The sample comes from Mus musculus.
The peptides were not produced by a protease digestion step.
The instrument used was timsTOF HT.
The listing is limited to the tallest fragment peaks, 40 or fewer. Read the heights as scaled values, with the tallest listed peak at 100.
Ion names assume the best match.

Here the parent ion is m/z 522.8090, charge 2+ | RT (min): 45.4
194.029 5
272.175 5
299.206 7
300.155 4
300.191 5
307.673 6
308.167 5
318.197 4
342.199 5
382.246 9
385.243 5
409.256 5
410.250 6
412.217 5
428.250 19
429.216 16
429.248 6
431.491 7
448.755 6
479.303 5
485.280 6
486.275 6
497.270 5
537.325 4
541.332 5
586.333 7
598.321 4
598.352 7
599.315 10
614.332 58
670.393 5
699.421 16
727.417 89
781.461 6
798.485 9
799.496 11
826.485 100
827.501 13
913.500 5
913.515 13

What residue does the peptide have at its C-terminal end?
Leucine or isoleucine (L/I).

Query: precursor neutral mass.
That works out to 1043.603 Da: (m/z − 1.00728) × 2.

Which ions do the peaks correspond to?
y3+ +VSL (318.197) | b3+ +KGL (299.206) | b4+ +E (428.250) | b5+ +W (614.332) | b5++ (307.673) | b6+ +L (727.417) | b7+ +V (826.485) | b8+ +S (913.515) | y3-H2O+ (300.191) | b8-NH3++ (448.755) | a5+ (586.333) | a6+ (699.421) | a7+ (798.485) | internal-GLE (300.155) | internal-LEW (429.216) | internal-WLVS (486.275)

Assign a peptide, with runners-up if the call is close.
KGLEWLVSL (99%)

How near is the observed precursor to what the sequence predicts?
The error is +1.8 ppm relative to the theoretical m/z of 522.8080.

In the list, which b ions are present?
b3, b4, b5, b6, b7 and b8.

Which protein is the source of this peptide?
SWI/SNF-related matrix-associated actin-dependent regulator of chromatin subfamily A member 4 (Smarca4, Q3TKT4), residues 760 to 768.